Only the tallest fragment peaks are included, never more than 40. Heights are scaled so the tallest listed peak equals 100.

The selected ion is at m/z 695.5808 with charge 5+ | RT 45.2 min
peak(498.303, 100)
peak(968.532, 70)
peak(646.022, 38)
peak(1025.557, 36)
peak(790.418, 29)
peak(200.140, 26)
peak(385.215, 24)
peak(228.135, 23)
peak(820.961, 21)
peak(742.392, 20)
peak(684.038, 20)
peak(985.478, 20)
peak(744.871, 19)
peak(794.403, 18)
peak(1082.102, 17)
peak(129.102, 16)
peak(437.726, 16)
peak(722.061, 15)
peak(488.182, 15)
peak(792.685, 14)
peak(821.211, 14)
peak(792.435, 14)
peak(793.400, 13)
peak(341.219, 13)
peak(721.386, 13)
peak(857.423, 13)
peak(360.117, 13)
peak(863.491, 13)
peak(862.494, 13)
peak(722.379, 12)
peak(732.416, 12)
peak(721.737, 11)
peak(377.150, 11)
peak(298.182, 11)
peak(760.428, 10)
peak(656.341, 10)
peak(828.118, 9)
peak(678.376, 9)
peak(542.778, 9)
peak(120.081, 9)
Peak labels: 120.081 is imm F, 200.140 is int QV-CO, 228.135 is int QV, 298.182 is b5++, 341.219 is int NLL, 385.215 is b3, 488.182 is int PM(ox)DQ, 498.303 is b4, 542.778 is b9++, 646.022 is y17+++, 656.341 is b11++, 684.038 is y18+++, 721.737 is y19+++, 732.416 is y13++, 742.392 is b6, 857.423 is b7, 862.494 is y15++, 968.532 is y17++, 985.478 is b8, 1025.557 is y18++, 1082.102 is y19++
Rank 1: RLDIPM(ox)DQVNLLNPDFLSKFTSETGKILPR
Reliability: high, 90%
Modified residues: oxidation on M6 | Chemical formula: C155H253N41O47S | Precursor mass error: +8.3 ppm | Intensity explained: 65% | Protein match: Small ribosomal subunit protein bS18 (Amuc_0094, B2ULP5) | Location: 25-54 | Taxon: Akkermansia muciniphila | Neutral mass: 3472.868 Da

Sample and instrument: Sample organism: Akkermansia muciniphila ATCC BAA-835. Digest: trypsin. Mass spectrometer: Orbitrap Exploris 480. Fragmentation method: HCD.